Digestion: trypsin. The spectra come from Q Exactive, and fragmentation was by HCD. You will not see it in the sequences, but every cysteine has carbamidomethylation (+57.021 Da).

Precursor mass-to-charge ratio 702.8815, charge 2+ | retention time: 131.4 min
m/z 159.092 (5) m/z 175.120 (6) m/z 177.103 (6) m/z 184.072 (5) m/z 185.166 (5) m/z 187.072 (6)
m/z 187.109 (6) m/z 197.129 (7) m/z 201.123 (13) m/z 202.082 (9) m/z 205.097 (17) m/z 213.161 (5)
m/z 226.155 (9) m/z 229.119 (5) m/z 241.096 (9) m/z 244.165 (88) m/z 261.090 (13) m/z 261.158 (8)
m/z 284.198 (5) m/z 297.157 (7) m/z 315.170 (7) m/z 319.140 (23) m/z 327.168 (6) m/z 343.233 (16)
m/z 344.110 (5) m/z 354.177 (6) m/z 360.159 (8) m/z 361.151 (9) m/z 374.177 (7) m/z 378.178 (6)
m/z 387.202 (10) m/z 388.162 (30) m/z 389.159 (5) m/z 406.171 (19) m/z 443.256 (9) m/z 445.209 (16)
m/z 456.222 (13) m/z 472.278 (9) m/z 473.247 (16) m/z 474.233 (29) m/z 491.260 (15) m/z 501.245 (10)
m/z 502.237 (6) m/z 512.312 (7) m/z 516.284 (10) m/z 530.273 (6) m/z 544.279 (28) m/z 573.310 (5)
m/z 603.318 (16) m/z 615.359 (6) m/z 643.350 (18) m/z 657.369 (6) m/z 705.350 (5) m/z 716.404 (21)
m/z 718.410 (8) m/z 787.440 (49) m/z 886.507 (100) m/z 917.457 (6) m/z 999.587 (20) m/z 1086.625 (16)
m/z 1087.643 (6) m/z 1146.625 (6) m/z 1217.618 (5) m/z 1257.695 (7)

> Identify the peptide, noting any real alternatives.
FGNSIVALMEVPK
Posterior probability: 0.99

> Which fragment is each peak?
  244.17 y2
  343.23 y3
  472.28 y4
  603.32 y5
  716.40 y6
  787.44 y7
  886.51 y8
  999.59 y9
  1086.63 y10
  1257.70 y12
  205.10 b2
  319.14 b3
  406.17 b4
  226.16 y2-18
  388.16 b4-18
  501.25 b5-18
  502.24 b5-17
  177.10 a2
  378.18 a4
  184.07 int(NS-18)
  185.17 int(IV-28)
  197.13 int(VP)
  201.12 int(SI)
  202.08 int(NS)
  213.16 int(IV)
  229.12 int(EV)
  261.09 int(ME)
  284.20 int(IVA)
  360.16 int(MEV)
  374.18 int(LME)
  445.21 int(ALME)

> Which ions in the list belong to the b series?
b2, b3 and b4.

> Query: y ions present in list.
y2, y3, y4, y5, y6, y7, y8, y9, y10 and y12.

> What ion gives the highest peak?
That peak, m/z 886.507, is y8: the last 8 residues (VALMEVPK), charge 1+.